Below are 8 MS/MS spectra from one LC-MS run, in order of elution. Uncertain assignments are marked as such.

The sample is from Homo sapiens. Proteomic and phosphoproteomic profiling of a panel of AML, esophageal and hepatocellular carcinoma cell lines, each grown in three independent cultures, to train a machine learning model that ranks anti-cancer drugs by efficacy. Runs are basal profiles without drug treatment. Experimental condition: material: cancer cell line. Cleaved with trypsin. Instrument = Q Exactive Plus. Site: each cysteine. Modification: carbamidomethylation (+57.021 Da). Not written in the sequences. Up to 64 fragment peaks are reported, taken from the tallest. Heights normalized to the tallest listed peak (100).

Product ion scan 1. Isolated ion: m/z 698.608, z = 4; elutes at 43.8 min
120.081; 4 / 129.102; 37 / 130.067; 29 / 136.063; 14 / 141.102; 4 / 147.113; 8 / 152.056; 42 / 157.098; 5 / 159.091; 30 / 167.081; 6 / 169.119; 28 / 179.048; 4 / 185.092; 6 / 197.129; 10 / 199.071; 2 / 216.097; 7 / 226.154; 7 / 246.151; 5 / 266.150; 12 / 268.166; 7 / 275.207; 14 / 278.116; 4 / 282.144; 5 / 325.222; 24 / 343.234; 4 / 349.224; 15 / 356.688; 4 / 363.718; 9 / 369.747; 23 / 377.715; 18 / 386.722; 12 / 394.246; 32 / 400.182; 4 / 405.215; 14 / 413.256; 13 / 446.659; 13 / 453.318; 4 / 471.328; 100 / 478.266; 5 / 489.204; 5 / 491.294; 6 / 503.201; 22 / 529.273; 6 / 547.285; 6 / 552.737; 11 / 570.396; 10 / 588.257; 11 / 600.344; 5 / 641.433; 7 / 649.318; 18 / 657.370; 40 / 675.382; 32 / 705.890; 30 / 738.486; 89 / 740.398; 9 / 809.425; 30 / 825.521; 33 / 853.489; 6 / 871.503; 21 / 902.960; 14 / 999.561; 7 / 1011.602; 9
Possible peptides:
* KPPAPPSPVQSQS(ph)PSTNWSPAVPVKK [fairly confident]
* KPPAPPSPVQSQSPS(ph)TNWSPAVPVKK [doubtful]
Too few site-determining ions to place the modification firmly.
Mods: phosphorylation on S13
Monoisotopic mass: 2790.4106 Da
Bonds covered: 16 of 25
Taxon: Homo sapiens
Peak identities, taking the likeliest candidate:
120.081; 4 ? / 129.102; 37 y1-H2O / 130.067; 29 ? / 136.063; 14 ? / 141.102; 4 ? / 147.113; 8 y1 / 152.056; 42 ? / 157.098; 5 internal-PS-CO / 159.091; 30 imm. W / 167.081; 6 internal-PS-H2O / 169.119; 28 ? / 179.048; 4 ? / 185.092; 6 internal-PS / 197.129; 10 internal-PV / 199.071; 2 ? / 216.097; 7 internal-QS / 226.154; 7 b2 / 246.151; 5 b5(2+) / 266.150; 12 internal-PPA / 268.166; 7 internal-PAV / 275.207; 14 y2 / 278.116; 4 ? / 282.144; 5 internal-PPS / 325.222; 24 internal-PVK / 343.234; 4 ? / 349.224; 15 ? / 356.688; 4 ? / 363.718; 9 ? / 369.747; 23 y7(2+) / 377.715; 18 b8-H2O(2+) / 386.722; 12 b8(2+) / 394.246; 32 b4 / 400.182; 4 internal-PSTN / 405.215; 14 ? / 413.256; 13 ? / 446.659; 13 ? / 453.318; 4 y4-H2O / 471.328; 100 y4 / 478.266; 5 internal-PPSPV / 489.204; 5 ? / 491.294; 6 b5 / 503.201; 22 ? / 529.273; 6 ? / 547.285; 6 internal-PPAPPS / 552.737; 11 ? / 570.396; 10 y5 / 588.257; 11 ? / 600.344; 5 ? / 641.433; 7 y6 / 649.318; 18 ? / 657.370; 40 ? / 675.382; 32 b7 / 705.890; 30 y13(2+) / 738.486; 89 y7 / 740.398; 9 y14-H3PO4(2+) / 809.425; 30 ? / 825.521; 33 y8 / 853.489; 6 b9-H2O / 871.503; 21 b9 / 902.960; 14 ? / 999.561; 7 b10 / 1011.602; 9 y9

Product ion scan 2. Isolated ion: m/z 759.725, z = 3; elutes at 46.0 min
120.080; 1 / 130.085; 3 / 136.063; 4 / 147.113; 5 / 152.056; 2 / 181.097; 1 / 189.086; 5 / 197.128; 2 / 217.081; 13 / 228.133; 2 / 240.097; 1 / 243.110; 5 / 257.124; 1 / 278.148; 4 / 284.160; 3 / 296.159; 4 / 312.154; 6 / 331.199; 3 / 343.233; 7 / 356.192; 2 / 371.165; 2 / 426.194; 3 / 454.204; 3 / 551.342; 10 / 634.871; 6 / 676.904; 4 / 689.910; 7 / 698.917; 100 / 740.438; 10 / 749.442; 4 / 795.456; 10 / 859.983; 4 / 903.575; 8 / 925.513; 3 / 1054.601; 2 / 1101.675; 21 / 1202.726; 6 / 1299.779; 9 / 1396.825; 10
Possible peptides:
* SEINQQT(ph)PPTPTPRPPLPVK [fairly confident]
* S(ph)EINQQTPPTPTPRPPLPVK [doubtful]
Too few site-determining ions to place the modification firmly.
Mods: phosphorylation on T7
Monoisotopic mass: 2276.1566 Da
Bonds covered: 8 of 19
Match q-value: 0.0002
Taxon: Homo sapiens
Peak identities, taking the likeliest candidate:
120.080; 1 ? / 130.085; 3 y1-NH3 / 136.063; 4 ? / 147.113; 5 y1 / 152.056; 2 ? / 181.097; 1 ? / 189.086; 5 a2 / 197.128; 2 internal-PV / 217.081; 13 b2 / 228.133; 2 internal-IN / 240.097; 1 ? / 243.110; 5 internal-NQ / 257.124; 1 internal-QQ / 278.148; 4 internal-PPT-H2O / 284.160; 3 ? / 296.159; 4 internal-PPT / 312.154; 6 b3-H2O / 331.199; 3 ? / 343.233; 7 y3 / 356.192; 2 internal-INQ / 371.165; 2 internal-NQQ / 426.194; 3 b4-H2O / 454.204; 3 ? / 551.342; 10 y10(2+) / 634.871; 6 ? / 676.904; 4 ? / 689.910; 7 y13-H2O(2+) / 698.917; 100 y13(2+) / 740.438; 10 y14-H3PO4(2+) / 749.442; 4 ? / 795.456; 10 ? / 859.983; 4 ? / 903.575; 8 y8 / 925.513; 3 y17-H3PO4(2+) / 1054.601; 2 ? / 1101.675; 21 y10 / 1202.726; 6 y11 / 1299.779; 9 y12 / 1396.825; 10 y13

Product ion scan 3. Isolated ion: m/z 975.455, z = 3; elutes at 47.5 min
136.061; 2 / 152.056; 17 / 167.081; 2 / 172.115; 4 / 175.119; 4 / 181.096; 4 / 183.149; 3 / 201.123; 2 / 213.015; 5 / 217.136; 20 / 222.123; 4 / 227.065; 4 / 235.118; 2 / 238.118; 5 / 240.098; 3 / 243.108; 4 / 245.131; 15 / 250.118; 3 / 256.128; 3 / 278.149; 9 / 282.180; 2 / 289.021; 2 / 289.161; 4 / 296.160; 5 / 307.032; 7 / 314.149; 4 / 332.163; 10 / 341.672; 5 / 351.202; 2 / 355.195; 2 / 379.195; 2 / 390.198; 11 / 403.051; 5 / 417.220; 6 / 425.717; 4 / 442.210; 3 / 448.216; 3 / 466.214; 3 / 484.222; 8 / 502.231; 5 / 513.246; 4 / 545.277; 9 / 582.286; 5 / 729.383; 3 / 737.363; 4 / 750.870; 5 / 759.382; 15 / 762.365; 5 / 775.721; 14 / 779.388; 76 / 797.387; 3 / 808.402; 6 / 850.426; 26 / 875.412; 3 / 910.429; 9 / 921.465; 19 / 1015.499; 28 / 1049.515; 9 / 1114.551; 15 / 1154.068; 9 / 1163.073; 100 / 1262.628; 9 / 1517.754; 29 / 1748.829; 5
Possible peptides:
* MLSST(ph)PPTPIACAPSAVNQAAPHQQNR [tentative]
* MLSS(ph)TPPTPIACAPSAVNQAAPHQQNR [doubtful]
* MLS(ph)STPPTPIACAPSAVNQAAPHQQNR [doubtful]
Too few site-determining ions to place the modification firmly.
Taxon: Homo sapiens
Peak identities, taking the likeliest candidate:
136.061; 2 ? / 152.056; 17 ? / 167.081; 2 ? / 172.115; 4 ? / 175.119; 4 y1 / 181.096; 4 ? / 183.149; 3 ? / 201.123; 2 internal-LS / 213.015; 5 ? / 217.136; 20 a2 / 222.123; 4 ? / 227.065; 4 ? / 235.118; 2 internal-PH / 238.118; 5 internal-APS-H2O / 240.098; 3 ? / 243.108; 4 internal-NQ / 245.131; 15 b2 / 250.118; 3 ? / 256.128; 3 internal-APS / 278.149; 9 internal-PPT-H2O / 282.180; 2 internal-PIA / 289.021; 2 ? / 289.161; 4 y2 / 296.160; 5 internal-PPT / 307.032; 7 ? / 314.149; 4 b3-H2O / 332.163; 10 b3 / 341.672; 5 y5(2+) / 351.202; 2 ? / 355.195; 2 internal-PSAV / 379.195; 2 ? / 390.198; 11 y6(2+) / 403.051; 5 ? / 417.220; 6 y3 / 425.717; 4 y7(2+) / 442.210; 3 internal-PIAC / 448.216; 3 ? / 466.214; 3 ? / 484.222; 8 ? / 502.231; 5 b5-H3PO4 / 513.246; 4 internal-PIACA / 545.277; 9 y4 / 582.286; 5 y10(2+) / 729.383; 3 ? / 737.363; 4 ? / 750.870; 5 y14-NH3(2+) / 759.382; 15 y14(2+) / 762.365; 5 y6-NH3 / 775.721; 14 ? / 779.388; 76 y6 / 797.387; 3 b8-H3PO4 / 808.402; 6 ? / 850.426; 26 y7 / 875.412; 3 ? / 910.429; 9 y17(2+) / 921.465; 19 y8 / 1015.499; 28 y19(2+) / 1049.515; 9 y9 / 1114.551; 15 y21(2+) / 1154.068; 9 y22-H2O(2+) / 1163.073; 100 y22(2+) / 1262.628; 9 y11 / 1517.754; 29 y14 / 1748.829; 5 y16

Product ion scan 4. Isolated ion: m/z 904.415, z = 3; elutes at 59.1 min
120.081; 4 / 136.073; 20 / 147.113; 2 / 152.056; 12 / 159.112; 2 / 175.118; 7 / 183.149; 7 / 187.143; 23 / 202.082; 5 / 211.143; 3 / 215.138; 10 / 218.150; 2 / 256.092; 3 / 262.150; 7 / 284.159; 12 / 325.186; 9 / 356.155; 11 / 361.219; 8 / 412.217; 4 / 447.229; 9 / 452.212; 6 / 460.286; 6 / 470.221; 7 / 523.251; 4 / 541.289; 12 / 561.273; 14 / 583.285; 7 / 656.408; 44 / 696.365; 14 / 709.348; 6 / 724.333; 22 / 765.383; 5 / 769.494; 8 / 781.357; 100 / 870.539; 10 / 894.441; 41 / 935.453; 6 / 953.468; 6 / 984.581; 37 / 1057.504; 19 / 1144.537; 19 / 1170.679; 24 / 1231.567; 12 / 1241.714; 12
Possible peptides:
* S(ph)TGQLNLSTSPINSSSYLGYNSNAR [tentative]
* STGQLNLSTS(ph)PINSSSYLGYNSNAR [doubtful]
* ST(ph)GQLNLSTSPINSSSYLGYNSNAR [doubtful]
Too few site-determining ions to place the modification firmly.
Taxon: Homo sapiens
Peak identities, taking the likeliest candidate:
120.081; 4 ? / 136.073; 20 ? / 147.113; 2 ? / 152.056; 12 ? / 159.112; 2 ? / 175.118; 7 y1 / 183.149; 7 internal-PI-CO / 187.143; 23 ? / 202.082; 5 internal-NS / 211.143; 3 internal-PI / 215.138; 10 ? / 218.150; 2 ? / 256.092; 3 ? / 262.150; 7 ? / 284.159; 12 ? / 325.186; 9 internal-PIN / 356.155; 11 b4-H3PO4 / 361.219; 8 ? / 412.217; 4 internal-SPIN / 447.229; 9 y4 / 452.212; 6 ? / 460.286; 6 ? / 470.221; 7 ? / 523.251; 4 ? / 541.289; 12 ? / 561.273; 14 y5 / 583.285; 7 b6-H3PO4 / 656.408; 44 ? / 696.365; 14 b7-H3PO4 / 709.348; 6 ? / 724.333; 22 y6 / 765.383; 5 ? / 769.494; 8 ? / 781.357; 100 y7 / 870.539; 10 ? / 894.441; 41 y8 / 935.453; 6 ? / 953.468; 6 ? / 984.581; 37 ? / 1057.504; 19 y9 / 1144.537; 19 y10 / 1170.679; 24 ? / 1231.567; 12 y11 / 1241.714; 12 ?

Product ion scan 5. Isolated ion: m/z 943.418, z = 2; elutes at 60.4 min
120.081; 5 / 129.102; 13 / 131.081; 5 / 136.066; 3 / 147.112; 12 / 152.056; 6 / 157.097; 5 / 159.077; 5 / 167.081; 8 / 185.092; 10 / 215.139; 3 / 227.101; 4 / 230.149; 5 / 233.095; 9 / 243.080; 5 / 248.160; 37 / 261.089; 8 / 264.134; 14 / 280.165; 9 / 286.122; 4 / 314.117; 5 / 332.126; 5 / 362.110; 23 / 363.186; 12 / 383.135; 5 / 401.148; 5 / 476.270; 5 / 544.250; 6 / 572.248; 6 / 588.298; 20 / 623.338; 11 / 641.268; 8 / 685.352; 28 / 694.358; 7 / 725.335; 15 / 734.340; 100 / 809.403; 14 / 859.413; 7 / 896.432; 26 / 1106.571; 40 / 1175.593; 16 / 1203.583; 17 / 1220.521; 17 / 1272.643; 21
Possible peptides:
* EMASPPS(ph)PLSGEFLDTK [confident]
Mods: phosphorylation on S7
Monoisotopic mass: 1884.8216 Da
Bonds covered: 11 of 16
Peak identities:
120.081; 5 imm. F / 129.102; 13 y1-H2O / 131.081; 5 internal-AS-CO / 136.066; 3 ? / 147.112; 12 y1 / 152.056; 6 ? / 157.097; 5 internal-SP-CO / 159.077; 5 internal-AS / 167.081; 8 internal-SP-H2O / 185.092; 10 internal-SP / 215.139; 3 ? / 227.101; 4 ? / 230.149; 5 y2-H2O / 233.095; 9 a2 / 243.080; 5 b2-H2O / 248.160; 37 y2 / 261.089; 8 b2 / 264.134; 14 ? / 280.165; 9 ? / 286.122; 4 ? / 314.117; 5 b3-H2O / 332.126; 5 b3 / 362.110; 23 internal-PPS(ph) / 363.186; 12 y3 / 383.135; 5 ? / 401.148; 5 b4-H2O / 476.270; 5 y4 / 544.250; 6 ? / 572.248; 6 internal-PPS(ph)PL / 588.298; 20 y11-H3PO4(2+) / 623.338; 11 y5 / 641.268; 8 ? / 685.352; 28 y13-H3PO4(2+) / 694.358; 7 ? / 725.335; 15 y13-H2O(2+) / 734.340; 100 y13(2+) / 809.403; 14 y7 / 859.413; 7 ? / 896.432; 26 y8 / 1106.571; 40 y10 / 1175.593; 16 y11-H3PO4 / 1203.583; 17 ? / 1220.521; 17 ? / 1272.643; 21 y12-H3PO4

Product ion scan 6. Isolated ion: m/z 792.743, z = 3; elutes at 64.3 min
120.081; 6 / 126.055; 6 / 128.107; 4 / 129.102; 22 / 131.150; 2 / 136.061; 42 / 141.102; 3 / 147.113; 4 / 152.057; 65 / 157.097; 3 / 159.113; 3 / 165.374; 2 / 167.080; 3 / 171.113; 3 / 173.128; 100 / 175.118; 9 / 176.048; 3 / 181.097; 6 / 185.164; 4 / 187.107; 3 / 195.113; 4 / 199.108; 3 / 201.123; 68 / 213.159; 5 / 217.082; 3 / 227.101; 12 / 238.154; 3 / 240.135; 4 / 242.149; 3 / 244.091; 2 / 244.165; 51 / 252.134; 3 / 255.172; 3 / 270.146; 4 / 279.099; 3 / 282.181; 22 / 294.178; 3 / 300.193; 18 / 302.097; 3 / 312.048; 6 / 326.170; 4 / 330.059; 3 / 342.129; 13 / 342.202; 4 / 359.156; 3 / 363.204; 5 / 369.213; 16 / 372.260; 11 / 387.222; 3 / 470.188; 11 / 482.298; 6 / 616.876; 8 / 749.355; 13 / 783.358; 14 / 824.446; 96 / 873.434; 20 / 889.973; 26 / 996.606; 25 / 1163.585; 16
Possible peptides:
* SIVSLMPEDQIS(ph)PVSEVLKPK [confident]
Mods: phosphorylation on S12
Monoisotopic mass: 2375.2059 Da
Bonds covered: 8 of 20
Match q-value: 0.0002
Taxon: Homo sapiens
Peak identities:
120.081; 6 ? / 126.055; 6 ? / 128.107; 4 ? / 129.102; 22 y1-H2O / 131.150; 2 ? / 136.061; 42 ? / 141.102; 3 ? / 147.113; 4 y1 / 152.057; 65 ? / 157.097; 3 ? / 159.113; 3 internal-VS-CO / 165.374; 2 ? / 167.080; 3 ? / 171.113; 3 ? / 173.128; 100 a2 / 175.118; 9 ? / 176.048; 3 ? / 181.097; 6 ? / 185.164; 4 internal-IV-CO / 187.107; 3 internal-VS / 195.113; 4 ? / 199.108; 3 internal-PE-CO / 201.123; 68 b2 / 213.159; 5 internal-IV / 217.082; 3 internal-SE / 227.101; 12 internal-PE / 238.154; 3 ? / 240.135; 4 ? / 242.149; 3 internal-QI / 244.091; 2 internal-DQ / 244.165; 51 y2 / 252.134; 3 ? / 255.172; 3 ? / 270.146; 4 ? / 279.099; 3 ? / 282.181; 22 b3-H2O / 294.178; 3 ? / 300.193; 18 b3 / 302.097; 3 ? / 312.048; 6 ? / 326.170; 4 ? / 330.059; 3 ? / 342.129; 13 internal-PED / 342.202; 4 internal-EVL / 359.156; 3 ? / 363.204; 5 ? / 369.213; 16 b4-H2O / 372.260; 11 y3 / 387.222; 3 b4 / 470.188; 11 internal-PEDQ / 482.298; 6 b5-H2O / 616.876; 8 ? / 749.355; 13 ? / 783.358; 14 ? / 824.446; 96 y15-H3PO4(2+) / 873.434; 20 y15(2+) / 889.973; 26 y16-H3PO4(2+) / 996.606; 25 y9 / 1163.585; 16 ?

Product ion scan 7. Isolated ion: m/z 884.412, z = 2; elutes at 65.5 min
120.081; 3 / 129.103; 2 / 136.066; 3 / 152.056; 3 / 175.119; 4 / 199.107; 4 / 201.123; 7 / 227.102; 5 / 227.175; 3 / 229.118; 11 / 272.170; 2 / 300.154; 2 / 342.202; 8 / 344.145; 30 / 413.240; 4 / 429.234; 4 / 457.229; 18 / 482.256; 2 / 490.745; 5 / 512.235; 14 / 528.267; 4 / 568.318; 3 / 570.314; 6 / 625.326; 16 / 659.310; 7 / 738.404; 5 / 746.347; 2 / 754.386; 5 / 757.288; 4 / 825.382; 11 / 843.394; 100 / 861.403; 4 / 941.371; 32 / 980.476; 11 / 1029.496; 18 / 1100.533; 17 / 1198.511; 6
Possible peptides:
* DLDLLASVPSPSSS(ph)GSR [doubtful]
* DLDLLASVPSPSSSGS(ph)R [doubtful]
* DLDLLASVPSPSS(ph)SGSR [doubtful]
* DLDLLASVPSPS(ph)SSGSR [doubtful]
Too few site-determining ions to place the modification firmly.
Taxon: Homo sapiens
Peak identities, taking the likeliest candidate:
120.081; 3 ? / 129.103; 2 ? / 136.066; 3 ? / 152.056; 3 ? / 175.119; 4 y1 / 199.107; 4 ? / 201.123; 7 a2 / 227.102; 5 ? / 227.175; 3 internal-LL / 229.118; 11 b2 / 272.170; 2 ? / 300.154; 2 ? / 342.202; 8 internal-LDL / 344.145; 30 b3 / 413.240; 4 internal-DLLA / 429.234; 4 a4 / 457.229; 18 b4 / 482.256; 2 ? / 490.745; 5 ? / 512.235; 14 ? / 528.267; 4 ? / 568.318; 3 ? / 570.314; 6 b5 / 625.326; 16 ? / 659.310; 7 y7-H3PO4 / 738.404; 5 ? / 746.347; 2 y8-H3PO4 / 754.386; 5 ? / 757.288; 4 y7 / 825.382; 11 ? / 843.394; 100 y9-H3PO4 / 861.403; 4 ? / 941.371; 32 y9 / 980.476; 11 ? / 1029.496; 18 y11-H3PO4 / 1100.533; 17 y12-H3PO4 / 1198.511; 6 y12

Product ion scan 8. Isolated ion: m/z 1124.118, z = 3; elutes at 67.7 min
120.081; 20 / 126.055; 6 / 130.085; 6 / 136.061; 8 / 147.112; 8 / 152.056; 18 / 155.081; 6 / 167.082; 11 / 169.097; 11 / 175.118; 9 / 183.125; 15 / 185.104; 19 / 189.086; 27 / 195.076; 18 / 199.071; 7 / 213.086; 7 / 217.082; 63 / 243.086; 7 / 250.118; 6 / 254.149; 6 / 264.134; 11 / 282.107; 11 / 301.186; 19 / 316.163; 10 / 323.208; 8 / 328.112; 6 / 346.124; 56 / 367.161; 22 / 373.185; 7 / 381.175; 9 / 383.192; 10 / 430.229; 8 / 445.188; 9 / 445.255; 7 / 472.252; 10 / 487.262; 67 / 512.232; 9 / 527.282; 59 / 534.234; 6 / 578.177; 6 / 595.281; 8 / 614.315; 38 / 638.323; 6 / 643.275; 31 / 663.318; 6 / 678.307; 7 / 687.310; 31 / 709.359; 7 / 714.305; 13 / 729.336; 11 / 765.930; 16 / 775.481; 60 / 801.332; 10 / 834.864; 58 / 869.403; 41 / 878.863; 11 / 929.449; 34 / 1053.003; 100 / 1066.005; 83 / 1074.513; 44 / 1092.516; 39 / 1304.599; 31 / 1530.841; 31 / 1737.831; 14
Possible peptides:
* ALS(ph)EEMADTLEEGSASPTS(ph)PDYSLDSPGPEK [tentative]
* ALSEEMADTLEEGSAS(ph)PTS(ph)PDYSLDSPGPEK [doubtful]
* ALSEEMADT(ph)LEEGSASPTS(ph)PDYSLDSPGPEK [doubtful]
* ALSEEMADTLEEGS(ph)ASPTS(ph)PDYSLDSPGPEK [doubtful]
Too few site-determining ions to place the modification firmly.
Taxon: Homo sapiens
Peak identities, taking the likeliest candidate:
120.081; 20 ? / 126.055; 6 ? / 130.085; 6 y1-NH3 / 136.061; 8 ? / 147.112; 8 y1 / 152.056; 18 ? / 155.081; 6 ? / 167.082; 11 ? / 169.097; 11 ? / 175.118; 9 ? / 183.125; 15 ? / 185.104; 19 ? / 189.086; 27 ? / 195.076; 18 ? / 199.071; 7 ? / 213.086; 7 ? / 217.082; 63 ? / 243.086; 7 ? / 250.118; 6 ? / 254.149; 6 b3-H3PO4 / 264.134; 11 ? / 282.107; 11 ? / 301.186; 19 ? / 316.163; 10 ? / 323.208; 8 ? / 328.112; 6 ? / 346.124; 56 ? / 367.161; 22 ? / 373.185; 7 ? / 381.175; 9 internal-PGPE / 383.192; 10 b4-H3PO4 / 430.229; 8 y4 / 445.188; 9 ? / 445.255; 7 ? / 472.252; 10 ? / 487.262; 67 ? / 512.232; 9 b5-H3PO4 / 527.282; 59 y5 / 534.234; 6 ? / 578.177; 6 ? / 595.281; 8 y11-H2O(2+) / 614.315; 38 y6 / 638.323; 6 ? / 643.275; 31 b6-H3PO4 / 663.318; 6 ? / 678.307; 7 ? / 687.310; 31 y13-H3PO4(2+) / 709.359; 7 ? / 714.305; 13 b7-H3PO4 / 729.336; 11 y7 / 765.930; 16 ? / 775.481; 60 ? / 801.332; 10 ? / 834.864; 58 ? / 869.403; 41 ? / 878.863; 11 y16(2+) / 929.449; 34 y9 / 1053.003; 100 ? / 1066.005; 83 ? / 1074.513; 44 y10-H2O / 1092.516; 39 y10 / 1304.599; 31 y12 / 1530.841; 31 ? / 1737.831; 14 ?